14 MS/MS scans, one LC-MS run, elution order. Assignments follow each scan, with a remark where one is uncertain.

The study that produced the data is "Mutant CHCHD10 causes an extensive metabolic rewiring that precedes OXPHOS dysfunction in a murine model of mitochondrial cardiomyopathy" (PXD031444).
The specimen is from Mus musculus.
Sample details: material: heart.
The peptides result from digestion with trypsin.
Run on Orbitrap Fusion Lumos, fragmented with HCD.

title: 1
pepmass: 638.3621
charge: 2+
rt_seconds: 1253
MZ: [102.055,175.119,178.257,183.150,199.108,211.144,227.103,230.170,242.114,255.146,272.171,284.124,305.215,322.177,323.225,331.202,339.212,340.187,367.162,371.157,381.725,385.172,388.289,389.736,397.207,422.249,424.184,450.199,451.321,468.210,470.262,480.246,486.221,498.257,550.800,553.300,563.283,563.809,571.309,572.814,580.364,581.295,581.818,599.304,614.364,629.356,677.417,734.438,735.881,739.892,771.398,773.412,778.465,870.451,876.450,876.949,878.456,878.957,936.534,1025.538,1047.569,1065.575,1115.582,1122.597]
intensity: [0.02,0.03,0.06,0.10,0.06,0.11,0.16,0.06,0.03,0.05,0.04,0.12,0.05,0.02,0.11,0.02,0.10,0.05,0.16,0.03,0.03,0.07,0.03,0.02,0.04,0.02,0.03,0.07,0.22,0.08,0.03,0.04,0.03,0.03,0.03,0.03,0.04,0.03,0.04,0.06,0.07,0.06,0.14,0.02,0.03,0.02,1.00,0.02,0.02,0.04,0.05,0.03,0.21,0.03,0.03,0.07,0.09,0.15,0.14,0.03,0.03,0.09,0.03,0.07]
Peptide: LPEGTTPEK[TMTpro]
Confidence in the match: 0.99
Monoisotopic mass: 1274.7043 Da
Species: Mus musculus
Order taken from the database: none
Matched peaks:
* 102.055 = Imm-E
* 183.150 = a2
* 199.108 = int. TP
* 211.144 = b2
* 227.103 = int. PE
* 284.124 = int. PEG
* 305.215 = tag ion
* 322.177 = b3-H2O
* 340.187 = b3
* 385.172 = int. PEGT
* 389.736 = y4^2+
* 397.207 = b4
* 451.321 = y1
* 470.262 = a5
* 480.246 = b5-H2O
* 486.221 = int. PEGTT
* 498.257 = b5
* 571.309 = a6
* 572.814 = y8-H2O^2+
* 580.364 = y2
* 581.295 = b6-H2O
* 581.818 = y8^2+
* 599.304 = b6
* 629.356 = precursor-H2O^2+
* 677.417 = y3
* 778.465 = y4
* 936.534 = y6
* 1047.569 = y7-H2O
* 1065.575 = y7

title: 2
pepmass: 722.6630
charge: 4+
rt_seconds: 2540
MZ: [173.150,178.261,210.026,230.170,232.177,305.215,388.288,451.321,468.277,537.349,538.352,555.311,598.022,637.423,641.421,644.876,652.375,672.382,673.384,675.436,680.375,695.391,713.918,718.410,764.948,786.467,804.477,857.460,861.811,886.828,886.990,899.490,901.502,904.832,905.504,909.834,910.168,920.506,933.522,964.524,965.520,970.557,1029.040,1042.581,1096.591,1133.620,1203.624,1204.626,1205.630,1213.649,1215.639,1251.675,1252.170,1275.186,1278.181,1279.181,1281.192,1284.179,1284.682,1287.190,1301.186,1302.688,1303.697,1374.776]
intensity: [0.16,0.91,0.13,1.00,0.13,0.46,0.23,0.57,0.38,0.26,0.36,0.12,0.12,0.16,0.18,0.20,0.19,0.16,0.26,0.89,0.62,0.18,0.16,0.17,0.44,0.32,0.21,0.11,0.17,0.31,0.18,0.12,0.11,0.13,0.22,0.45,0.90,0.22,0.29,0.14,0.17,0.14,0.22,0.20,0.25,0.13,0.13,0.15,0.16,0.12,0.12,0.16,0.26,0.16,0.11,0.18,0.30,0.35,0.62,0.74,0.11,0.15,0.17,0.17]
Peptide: [TMTpro]-YSQK[TMTpro]EDK[TMTpro]YEEE[Dehydrated]IK[TMTpro]
Confidence in the match: 0.80
Could also be: [TMTpro]-YSQK[TMTpro]EDK[TMTpro]YEE[Dehydrated]EIK[TMTpro] (0.10)
Matched peaks (first sequence):
* 305.215 = tag ion
* 451.321 = y1
* 468.277 = b1
* 555.311 = b2
* 598.022 = b7^3+
* 652.375 = b8^3+
* 675.436 = y3
* 680.375 = b6^2+
* 695.391 = b9^3+
* 718.410 = precursor-NH3^4+
* 764.948 = y7^2+
* 786.467 = y4-H2O
* 804.477 = y4
* 886.990 = y9^2+
* 933.522 = y5
* 1042.581 = b9^2+
* 1096.591 = y6

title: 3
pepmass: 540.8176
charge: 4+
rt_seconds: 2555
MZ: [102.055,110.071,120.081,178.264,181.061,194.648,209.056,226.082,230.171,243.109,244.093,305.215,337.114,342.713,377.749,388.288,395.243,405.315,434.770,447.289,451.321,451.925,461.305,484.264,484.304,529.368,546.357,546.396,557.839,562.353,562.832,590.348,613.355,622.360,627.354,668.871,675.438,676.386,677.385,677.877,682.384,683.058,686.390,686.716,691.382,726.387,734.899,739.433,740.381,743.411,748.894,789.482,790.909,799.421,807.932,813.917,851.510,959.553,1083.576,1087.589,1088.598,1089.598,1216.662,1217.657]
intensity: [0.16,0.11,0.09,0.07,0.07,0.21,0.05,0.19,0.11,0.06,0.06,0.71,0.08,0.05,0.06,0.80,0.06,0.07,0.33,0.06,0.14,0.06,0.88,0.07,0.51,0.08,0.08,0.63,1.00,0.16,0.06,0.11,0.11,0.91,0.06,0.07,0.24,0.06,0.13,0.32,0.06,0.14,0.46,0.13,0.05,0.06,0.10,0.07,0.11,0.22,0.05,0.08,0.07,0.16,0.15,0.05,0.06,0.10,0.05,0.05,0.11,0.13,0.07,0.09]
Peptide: LK[TMTpro]ENQEFVNFRK[TMTpro]
Confidence in the match: 0.99
Monoisotopic mass: 2159.2348 Da
Species: Mus musculus
Order taken from the database: F10-R11
Matched peaks:
* 102.055 = Imm-E
* 120.081 = Imm-F
* 226.082 = int. EN-H2O
* 243.109 = int. NQ
* 244.093 = int. EN
* 305.215 = tag ion
* 377.749 = y3^2+
* 395.243 = b4^2+
* 434.770 = y4^2+
* 451.321 = y1
* 484.304 = y5^2+
* 529.368 = b2-NH3
* 546.396 = b2
* 557.839 = y6^2+
* 562.353 = int. K[TMTpro]E
* 613.355 = y7-H2O^2+
* 622.360 = y7^2+
* 675.438 = b3
* 677.385 = y8-H2O^2+
* 677.877 = y8-NH3^2+
* 683.058 = y11^3+
* 686.390 = y8^2+
* 734.899 = y9-NH3^2+
* 743.411 = y9^2+
* 789.482 = b4
* 799.421 = y10-NH3^2+
* 807.932 = y10^2+
* 851.510 = y4-NH3

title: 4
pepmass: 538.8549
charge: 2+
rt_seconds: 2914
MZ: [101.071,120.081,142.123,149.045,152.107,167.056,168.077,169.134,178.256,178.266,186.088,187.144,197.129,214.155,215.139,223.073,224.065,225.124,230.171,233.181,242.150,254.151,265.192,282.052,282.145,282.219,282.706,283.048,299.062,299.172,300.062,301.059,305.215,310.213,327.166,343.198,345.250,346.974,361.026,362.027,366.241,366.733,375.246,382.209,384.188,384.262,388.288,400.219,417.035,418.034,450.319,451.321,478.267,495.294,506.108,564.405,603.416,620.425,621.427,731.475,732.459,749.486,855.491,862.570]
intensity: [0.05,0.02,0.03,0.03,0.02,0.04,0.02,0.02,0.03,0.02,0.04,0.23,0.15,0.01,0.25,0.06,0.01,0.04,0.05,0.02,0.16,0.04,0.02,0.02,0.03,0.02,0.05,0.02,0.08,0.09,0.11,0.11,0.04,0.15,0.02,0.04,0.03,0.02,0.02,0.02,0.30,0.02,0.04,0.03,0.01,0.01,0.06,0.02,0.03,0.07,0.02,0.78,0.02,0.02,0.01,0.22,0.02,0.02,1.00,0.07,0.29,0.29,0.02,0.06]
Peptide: LTIQGLK[TMTpro]
Confidence in the match: 0.99
Monoisotopic mass: 1075.6926 Da
Species: Mus musculus
Order taken from the database: L1-T2
Matched peaks:
* 101.071 = Imm-Q
* 186.088 = int. QG
* 187.144 = a2
* 197.129 = b2-H2O
* 214.155 = int. IQ-CO
* 215.139 = b2
* 242.150 = int. IQ
* 299.172 = int. IQG
* 305.215 = tag ion
* 310.213 = b3-H2O
* 343.198 = int. TIQ
* 366.733 = y4-NH3^2+
* 375.246 = y4^2+
* 400.219 = int. TIQG
* 451.321 = y1
* 495.294 = b5-H2O
* 564.405 = y2
* 603.416 = y3-H2O
* 621.427 = y3
* 731.475 = y4-H2O
* 732.459 = y4-NH3
* 749.486 = y4
* 862.570 = y5

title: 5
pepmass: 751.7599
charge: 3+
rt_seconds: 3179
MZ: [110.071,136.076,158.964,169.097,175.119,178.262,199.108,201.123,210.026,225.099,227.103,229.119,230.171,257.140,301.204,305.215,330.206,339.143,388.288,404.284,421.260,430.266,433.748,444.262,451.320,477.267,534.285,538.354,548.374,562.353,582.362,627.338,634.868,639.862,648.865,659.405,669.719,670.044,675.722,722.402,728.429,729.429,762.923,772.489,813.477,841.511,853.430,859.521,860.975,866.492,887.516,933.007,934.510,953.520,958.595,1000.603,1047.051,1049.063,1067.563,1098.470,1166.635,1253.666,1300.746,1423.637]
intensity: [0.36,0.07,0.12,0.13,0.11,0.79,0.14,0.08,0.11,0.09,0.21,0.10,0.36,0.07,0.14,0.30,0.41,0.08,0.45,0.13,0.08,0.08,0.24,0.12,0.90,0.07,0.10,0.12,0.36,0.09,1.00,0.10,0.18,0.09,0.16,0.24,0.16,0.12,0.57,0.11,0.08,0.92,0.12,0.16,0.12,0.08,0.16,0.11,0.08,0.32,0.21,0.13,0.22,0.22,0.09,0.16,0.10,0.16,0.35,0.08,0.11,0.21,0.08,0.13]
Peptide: IDPEK[TMTpro]LSVNSHFMK[TMTpro]
Confidence in the match: 0.99
Monoisotopic mass: 2252.2484 Da
Species: Mus musculus
Order taken from the database: I1-D2, P3-K5
Matched peaks:
* 110.071 = Imm-H
* 199.108 = int. PE-CO
* 201.123 = a2
* 225.099 = int. SH
* 227.103 = int. PE
* 229.119 = b2
* 305.215 = tag ion
* 339.143 = int. NSH
* 433.748 = y4^2+
* 444.262 = b5^2+
* 451.320 = y1
* 477.267 = y5^2+
* 534.285 = y6^2+
* 562.353 = int. EK[TMTpro]
* 582.362 = y2
* 627.338 = y8^2+
* 659.405 = int. PEK[TMTpro]
* 675.722 = y12^3+
* 729.429 = y3
* 762.923 = b11^2+
* 772.489 = int. PEK[TMTpro]L
* 859.521 = a5
* 866.492 = y4
* 887.516 = b5
* 953.520 = y5
* 958.595 = int. PEK[TMTpro]LSV
* 1000.603 = b6
* 1067.563 = y6
* 1166.635 = y7
* 1253.666 = y8
* 1300.746 = b9

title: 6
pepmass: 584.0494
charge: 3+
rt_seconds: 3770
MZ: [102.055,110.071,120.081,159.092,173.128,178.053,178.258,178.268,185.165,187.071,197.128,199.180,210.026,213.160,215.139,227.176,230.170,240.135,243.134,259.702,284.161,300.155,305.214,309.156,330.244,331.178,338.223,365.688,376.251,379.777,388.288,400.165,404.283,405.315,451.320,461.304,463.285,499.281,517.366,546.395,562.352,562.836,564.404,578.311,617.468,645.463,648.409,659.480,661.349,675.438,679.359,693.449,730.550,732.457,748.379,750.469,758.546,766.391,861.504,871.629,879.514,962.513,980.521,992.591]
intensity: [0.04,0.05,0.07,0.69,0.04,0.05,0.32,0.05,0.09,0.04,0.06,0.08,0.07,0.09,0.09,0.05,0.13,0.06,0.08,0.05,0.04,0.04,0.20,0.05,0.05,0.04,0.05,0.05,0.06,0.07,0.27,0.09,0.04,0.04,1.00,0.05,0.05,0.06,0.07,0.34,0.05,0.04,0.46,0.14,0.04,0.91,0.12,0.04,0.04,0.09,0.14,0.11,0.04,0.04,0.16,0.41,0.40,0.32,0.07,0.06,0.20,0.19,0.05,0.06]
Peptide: K[TMTpro]LVILEGELK[TMTpro]
Confidence in the match: 0.85
Could also be: [TMTpro]-KLVILEGELK[TMTpro] (0.10)
Monoisotopic mass: 1749.1261 Da
Species: Mus musculus
Order taken from the database: K1-L2
Matched peaks (first sequence):
* 102.055 = Imm-E
* 185.165 = int. LV-CO
* 187.071 = int. EG
* 199.180 = int. IL-CO
* 213.160 = int. LV
* 215.139 = int. LE-CO
* 227.176 = int. IL
* 243.134 = int. LE
* 300.155 = int. LEG
* 305.214 = tag ion
* 338.223 = y3-H2O^2+
* 379.777 = b4^2+
* 405.315 = a1
* 451.320 = y1
* 546.395 = b2
* 564.404 = y2
* 617.468 = a3
* 645.463 = b3
* 675.438 = y3-H2O
* 693.449 = y3
* 730.550 = a4
* 732.457 = y4-H2O
* 750.469 = y4
* 758.546 = b4
* 861.504 = y5-H2O
* 871.629 = b5
* 879.514 = y5
* 992.591 = y6

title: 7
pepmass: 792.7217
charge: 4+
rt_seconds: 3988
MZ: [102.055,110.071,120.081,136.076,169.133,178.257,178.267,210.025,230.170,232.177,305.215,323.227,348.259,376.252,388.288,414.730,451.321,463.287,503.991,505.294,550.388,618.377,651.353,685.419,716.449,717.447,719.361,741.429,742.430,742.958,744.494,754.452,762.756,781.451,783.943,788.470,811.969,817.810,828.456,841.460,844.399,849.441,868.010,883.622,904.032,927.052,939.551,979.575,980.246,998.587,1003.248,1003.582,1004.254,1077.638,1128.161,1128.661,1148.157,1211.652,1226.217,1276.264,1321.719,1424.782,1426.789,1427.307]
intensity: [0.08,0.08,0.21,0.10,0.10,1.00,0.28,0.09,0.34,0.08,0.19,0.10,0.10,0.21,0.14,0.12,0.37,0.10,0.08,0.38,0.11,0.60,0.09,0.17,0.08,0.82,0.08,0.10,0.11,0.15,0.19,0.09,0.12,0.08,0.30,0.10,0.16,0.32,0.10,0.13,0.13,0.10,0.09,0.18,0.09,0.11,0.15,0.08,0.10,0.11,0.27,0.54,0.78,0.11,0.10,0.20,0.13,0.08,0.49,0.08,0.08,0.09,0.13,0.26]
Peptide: [TMTpro]-AEIVPVTTTVLDDK[TMTpro]GDK[TMTpro]K[TMTpro] plus a sodium ion in place of a proton (+21.982 Da), site not determined
Confidence in the match: 0.90
Species: Mus musculus
Matched peaks:
* 102.055 = Imm-E
* 305.215 = tag ion
* 348.259 = a1
* 376.252 = b1
* 451.321 = y1
* 505.294 = b2
* 618.377 = b3
* 717.447 = b4
* 744.494 = y5^2+
* 788.470 = precursor-NH3^4+
* 817.810 = y14^3+
* 883.622 = y2
* 927.052 = y8^2+
* 1077.638 = y11^2+
* 1128.161 = y12^2+
* 1128.661 = y12^2+ M+1
* 1226.217 = y14^2+

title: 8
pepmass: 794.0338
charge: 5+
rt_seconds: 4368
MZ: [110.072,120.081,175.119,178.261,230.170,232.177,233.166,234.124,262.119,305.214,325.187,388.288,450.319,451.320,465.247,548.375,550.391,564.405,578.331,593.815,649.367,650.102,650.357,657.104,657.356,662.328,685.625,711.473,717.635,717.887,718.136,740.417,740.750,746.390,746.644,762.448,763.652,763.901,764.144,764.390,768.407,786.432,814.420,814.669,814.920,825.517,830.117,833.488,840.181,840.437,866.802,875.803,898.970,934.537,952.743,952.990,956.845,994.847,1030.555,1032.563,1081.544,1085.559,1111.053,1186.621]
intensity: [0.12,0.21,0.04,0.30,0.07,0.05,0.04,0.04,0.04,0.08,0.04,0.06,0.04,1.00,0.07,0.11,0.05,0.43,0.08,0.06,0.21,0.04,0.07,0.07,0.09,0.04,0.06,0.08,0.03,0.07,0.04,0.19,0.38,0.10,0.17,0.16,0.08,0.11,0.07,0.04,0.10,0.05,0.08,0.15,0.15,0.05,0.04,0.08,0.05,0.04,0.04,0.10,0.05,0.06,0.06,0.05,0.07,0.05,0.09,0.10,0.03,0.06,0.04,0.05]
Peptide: [TMTpro]-C[Carbamidomethyl]LALATHDNPLK[TMTpro]REEMHLEDSANFIK[TMTpro] picked at isotope +1
Confidence in the match: 0.98
Monoisotopic mass: 3964.1121 Da
Species: Mus musculus
Order taken from the database: H7-D8, N9-E15, L18-D20, S21-A22
Matched peaks:
* 110.072 = Imm-H
* 120.081 = Imm-F
* 234.124 = int. NF-CO
* 262.119 = int. NF
* 305.214 = tag ion
* 325.187 = int. NPL
* 451.320 = y1
* 465.247 = b1
* 564.405 = y2
* 578.331 = b2
* 593.815 = b8^2+
* 649.367 = b3
* 711.473 = y3
* 762.448 = b4
* 786.432 = b15^3+
* 825.517 = y4
* 830.117 = b16^3+
* 833.488 = b5
* 875.803 = b17^3+
* 934.537 = b6
* 994.847 = b20^3+
* 1085.559 = b23^3+
* 1186.621 = b8

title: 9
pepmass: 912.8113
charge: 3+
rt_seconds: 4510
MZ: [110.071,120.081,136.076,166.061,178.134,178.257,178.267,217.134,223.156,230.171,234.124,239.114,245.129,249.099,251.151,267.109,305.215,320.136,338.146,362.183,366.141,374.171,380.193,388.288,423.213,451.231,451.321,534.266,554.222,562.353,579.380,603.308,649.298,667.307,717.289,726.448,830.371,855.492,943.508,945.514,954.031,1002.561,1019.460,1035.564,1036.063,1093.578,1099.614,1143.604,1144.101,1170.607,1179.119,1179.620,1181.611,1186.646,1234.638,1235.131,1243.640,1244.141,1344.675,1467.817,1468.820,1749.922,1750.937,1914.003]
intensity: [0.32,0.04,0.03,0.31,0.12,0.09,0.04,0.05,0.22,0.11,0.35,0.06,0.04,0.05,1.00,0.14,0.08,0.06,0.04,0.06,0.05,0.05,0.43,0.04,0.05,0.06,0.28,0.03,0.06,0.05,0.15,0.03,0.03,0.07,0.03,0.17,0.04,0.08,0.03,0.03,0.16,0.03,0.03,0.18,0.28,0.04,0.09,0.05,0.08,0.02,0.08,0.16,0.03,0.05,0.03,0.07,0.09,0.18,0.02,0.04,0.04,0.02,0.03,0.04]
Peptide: LHEATDYPWRPALSPFEFQK[TMTpro]
Confidence in the match: 0.99
Monoisotopic mass: 2735.4032 Da
Species: Mus musculus
Order taken from the database: L1-H2, T5-D6, P8-R10, P11-L13
Matched peaks:
* 110.071 = Imm-H
* 120.081 = Imm-F
* 136.076 = Imm-Y
* 217.134 = int. PF-CO
* 223.156 = a2
* 239.114 = int. HE-CO
* 245.129 = int. PF
* 249.099 = int. HE-H2O
* 251.151 = b2
* 267.109 = int. HE
* 305.215 = tag ion
* 320.136 = int. HEA-H2O
* 338.146 = int. HEA
* 362.183 = b3-H2O
* 374.171 = int. PFE
* 380.193 = b3
* 451.231 = b4
* 451.321 = y1
* 534.266 = b5-H2O
* 562.353 = y2-NH3
* 579.380 = y2
* 603.308 = int. YPWR
* 649.298 = b6-H2O
* 667.307 = b6
* 726.448 = y3
* 830.371 = b7
* 855.492 = y4
* 945.514 = y13-NH3^2+
* 954.031 = y13^2+
* 1002.561 = y5
* 1035.564 = y14^2+
* 1036.063 = y14^2+ M+1
* 1099.614 = y6
* 1143.604 = y16^2+
* 1144.101 = y16^2+ M+1
* 1170.607 = y17-NH3^2+
* 1179.119 = y17^2+
* 1179.620 = y17^2+ M+1
* 1186.646 = y7
* 1234.638 = y18-H2O^2+
* 1235.131 = y18-NH3^2+
* 1243.640 = y18^2+
* 1244.141 = y18^2+ M+1
* 1467.817 = y10
* 1468.820 = y10 M+1

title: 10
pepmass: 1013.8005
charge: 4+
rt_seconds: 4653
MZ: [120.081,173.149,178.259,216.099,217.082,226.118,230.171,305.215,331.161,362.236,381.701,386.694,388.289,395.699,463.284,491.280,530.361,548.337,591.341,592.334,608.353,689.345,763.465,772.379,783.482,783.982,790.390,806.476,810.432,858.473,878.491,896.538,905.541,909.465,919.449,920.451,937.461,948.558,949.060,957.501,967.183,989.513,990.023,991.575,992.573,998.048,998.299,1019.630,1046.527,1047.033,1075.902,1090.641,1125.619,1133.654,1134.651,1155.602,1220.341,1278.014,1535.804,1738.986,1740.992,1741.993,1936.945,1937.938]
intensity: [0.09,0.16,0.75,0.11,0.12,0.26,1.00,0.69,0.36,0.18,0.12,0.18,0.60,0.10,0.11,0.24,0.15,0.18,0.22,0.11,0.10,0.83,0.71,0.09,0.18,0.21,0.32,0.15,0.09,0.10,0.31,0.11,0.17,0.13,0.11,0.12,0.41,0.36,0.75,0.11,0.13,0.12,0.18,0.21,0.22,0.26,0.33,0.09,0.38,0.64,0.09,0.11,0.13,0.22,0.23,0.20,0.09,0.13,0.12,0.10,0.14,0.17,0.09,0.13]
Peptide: [TMTpro]-GEM[Oxidation]DTFPTFK[TMTpro]FDDPK[TMTpro]FEVIDK[TMTpro]PQS picked at isotope +1
Confidence in the match: 0.85
Monoisotopic mass: 4050.1442 Da
Species: Mus musculus
Order taken from the database: M3-D13, P14-E17, P22-S24
Matched peaks:
* 120.081 = Imm-F
* 216.099 = y2-H2O
* 217.082 = y2-NH3
* 305.215 = tag ion
* 331.161 = y3
* 362.236 = b1
* 463.284 = a2
* 491.280 = b2
* 689.345 = b4-CH4SO
* 763.465 = y4
* 790.390 = b5-CH4SO
* 878.491 = y5
* 937.461 = b6-CH4SO
* 948.558 = y11^2+
* 949.060 = y11^2+ M+1
* 991.575 = y6
* 992.573 = y6 M+1
* 1090.641 = y7

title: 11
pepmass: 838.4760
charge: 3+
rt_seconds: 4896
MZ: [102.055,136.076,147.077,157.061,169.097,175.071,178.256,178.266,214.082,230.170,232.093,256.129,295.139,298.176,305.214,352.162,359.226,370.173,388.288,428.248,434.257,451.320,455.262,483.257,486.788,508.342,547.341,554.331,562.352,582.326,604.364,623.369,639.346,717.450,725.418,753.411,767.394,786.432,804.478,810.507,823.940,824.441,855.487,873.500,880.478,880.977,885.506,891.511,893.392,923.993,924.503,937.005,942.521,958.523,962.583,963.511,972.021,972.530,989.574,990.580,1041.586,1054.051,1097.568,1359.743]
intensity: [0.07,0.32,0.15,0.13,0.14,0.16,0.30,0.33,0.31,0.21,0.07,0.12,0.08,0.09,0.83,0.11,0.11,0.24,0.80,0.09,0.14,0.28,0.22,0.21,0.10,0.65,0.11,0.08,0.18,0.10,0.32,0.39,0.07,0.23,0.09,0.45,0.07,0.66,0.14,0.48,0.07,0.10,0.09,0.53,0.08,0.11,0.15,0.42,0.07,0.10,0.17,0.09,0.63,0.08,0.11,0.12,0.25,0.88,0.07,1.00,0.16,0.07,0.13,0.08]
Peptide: [TMTpro]-ELGLSSVPASGGLVGVYN[Deamidated]GK[TMTpro]
Confidence in the match: 0.99
Monoisotopic mass: 2512.4034 Da
Species: Mus musculus
Order taken from the database: P8-G12
Matched peaks:
* 102.055 = Imm-E
* 136.076 = Imm-Y
* 147.077 = int. SS-CO
* 157.061 = int. SS-H2O
* 169.097 = int. PA
* 175.071 = int. SS
* 256.129 = int. PAS
* 305.214 = tag ion
* 370.173 = int. PASGG
* 434.257 = b1
* 451.320 = y1
* 483.257 = int. PASGGL
* 508.342 = y2
* 547.341 = b2
* 604.364 = b3
* 623.369 = y3
* 717.450 = b4
* 753.411 = y13-H2O^2+
* 786.432 = y4
* 804.478 = b5
* 873.500 = b6-H2O
* 885.506 = y5
* 891.511 = b6
* 942.521 = y6
* 962.583 = a7
* 990.580 = b7
* 1041.586 = y7
* 1359.743 = b12

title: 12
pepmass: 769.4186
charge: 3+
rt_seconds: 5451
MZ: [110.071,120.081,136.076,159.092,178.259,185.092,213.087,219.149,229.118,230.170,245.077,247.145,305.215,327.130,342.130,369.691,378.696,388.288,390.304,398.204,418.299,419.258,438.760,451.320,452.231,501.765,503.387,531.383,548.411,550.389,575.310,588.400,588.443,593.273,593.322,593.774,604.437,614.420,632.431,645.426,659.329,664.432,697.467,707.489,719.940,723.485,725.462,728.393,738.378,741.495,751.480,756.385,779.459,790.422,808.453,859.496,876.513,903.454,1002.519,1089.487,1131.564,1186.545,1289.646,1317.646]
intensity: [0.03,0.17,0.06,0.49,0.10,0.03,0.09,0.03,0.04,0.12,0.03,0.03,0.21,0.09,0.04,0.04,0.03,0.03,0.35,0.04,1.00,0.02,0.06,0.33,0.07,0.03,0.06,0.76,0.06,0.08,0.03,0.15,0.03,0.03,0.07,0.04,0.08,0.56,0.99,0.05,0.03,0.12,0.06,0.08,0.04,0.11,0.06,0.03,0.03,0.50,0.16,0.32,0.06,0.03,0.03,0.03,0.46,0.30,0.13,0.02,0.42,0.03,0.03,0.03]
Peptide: [TMTpro]-NSSYFVEWIPN[Deamidated]NVK[TMTpro]
Confidence in the match: 0.98
Monoisotopic mass: 2305.2240 Da
Order taken from the database: none
Matched peaks:
* 120.081 = Imm-F
* 136.076 = Imm-Y
* 159.092 = Imm-W
* 305.215 = tag ion
* 327.130 = int. PN[Deamidated]N
* 419.258 = b1
* 438.760 = y5^2+
* 451.320 = y1
* 550.389 = y2
* 575.310 = b3-H2O
* 593.322 = b3
* 664.432 = y3
* 728.393 = a4
* 738.378 = b4-H2O
* 756.385 = b4
* 779.459 = y4
* 876.513 = y5
* 903.454 = b5
* 1002.519 = b6
* 1131.564 = b7
* 1289.646 = a8
* 1317.646 = b8

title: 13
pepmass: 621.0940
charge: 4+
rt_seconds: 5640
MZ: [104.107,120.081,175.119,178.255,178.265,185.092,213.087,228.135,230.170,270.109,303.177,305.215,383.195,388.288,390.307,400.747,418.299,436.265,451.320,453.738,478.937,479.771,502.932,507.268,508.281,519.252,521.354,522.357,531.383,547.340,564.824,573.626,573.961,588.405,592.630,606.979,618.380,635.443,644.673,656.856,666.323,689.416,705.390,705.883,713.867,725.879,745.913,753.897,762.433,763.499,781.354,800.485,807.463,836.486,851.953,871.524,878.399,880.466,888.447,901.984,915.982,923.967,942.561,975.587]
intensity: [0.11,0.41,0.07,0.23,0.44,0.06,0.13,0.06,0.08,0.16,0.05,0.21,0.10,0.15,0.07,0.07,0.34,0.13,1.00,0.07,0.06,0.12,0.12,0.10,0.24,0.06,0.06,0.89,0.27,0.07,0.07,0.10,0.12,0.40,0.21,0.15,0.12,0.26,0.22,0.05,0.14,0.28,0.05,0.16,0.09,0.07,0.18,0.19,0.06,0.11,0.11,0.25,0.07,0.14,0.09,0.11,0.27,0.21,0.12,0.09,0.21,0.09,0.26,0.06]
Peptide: [TMTpro]-LLGPDAAINLADPDGALAK[TMTpro], carrying a potassium ion in place of a proton (+37.956 Da) at an undetermined site
Confidence in the match: 0.90
Species: Mus musculus
Matched peaks:
* 270.109 = int. GPD
* 305.215 = tag ion
* 383.195 = int. LGPD
* 390.307 = a1
* 418.299 = b1
* 451.320 = y1
* 522.357 = y2
* 531.383 = b2
* 588.405 = b3
* 635.443 = y3
* 713.867 = y11^2+
* 763.499 = y5
* 800.485 = b5
* 871.524 = b6
* 942.561 = b7
* 975.587 = y7

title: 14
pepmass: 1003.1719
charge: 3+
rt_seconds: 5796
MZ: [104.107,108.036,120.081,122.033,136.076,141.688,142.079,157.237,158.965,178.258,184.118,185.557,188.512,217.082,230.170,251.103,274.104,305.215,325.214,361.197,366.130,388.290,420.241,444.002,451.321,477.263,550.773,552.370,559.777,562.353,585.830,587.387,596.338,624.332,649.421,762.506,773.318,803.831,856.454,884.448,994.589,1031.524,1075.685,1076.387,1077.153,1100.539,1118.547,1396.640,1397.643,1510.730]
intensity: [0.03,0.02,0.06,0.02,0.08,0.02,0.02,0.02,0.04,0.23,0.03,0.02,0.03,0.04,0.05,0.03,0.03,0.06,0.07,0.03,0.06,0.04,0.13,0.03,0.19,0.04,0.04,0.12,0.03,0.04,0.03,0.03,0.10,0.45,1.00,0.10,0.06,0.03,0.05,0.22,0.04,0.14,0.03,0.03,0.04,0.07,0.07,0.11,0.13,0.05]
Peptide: [TMTpro]-N[Deamidated]GFPYFSYDLGSGDTSTMIPTK[TMTpro]
Confidence in the match: 0.99
Monoisotopic mass: 3006.4818 Da
Species: Mus musculus
Order taken from the database: P4-Y5, Y8-D9, L10-S16, T17-M18
Matched peaks:
* 120.081 = Imm-F
* 136.076 = Imm-Y
* 217.082 = int. DT
* 251.103 = int. SY
* 274.104 = int. GDT
* 305.215 = tag ion
* 325.214 = y3^2+
* 366.130 = int. SYD
* 420.241 = b1
* 451.321 = y1
* 477.263 = b2
* 552.370 = y2
* 596.338 = a3
* 624.332 = b3
* 649.421 = y3
* 762.506 = y4
* 773.318 = int. PYFSYD
* 856.454 = a5
* 884.448 = b5
* 994.589 = y6
* 1031.524 = b6
* 1100.539 = b7-H2O
* 1118.547 = b7
* 1396.640 = b9
* 1397.643 = b9 M+1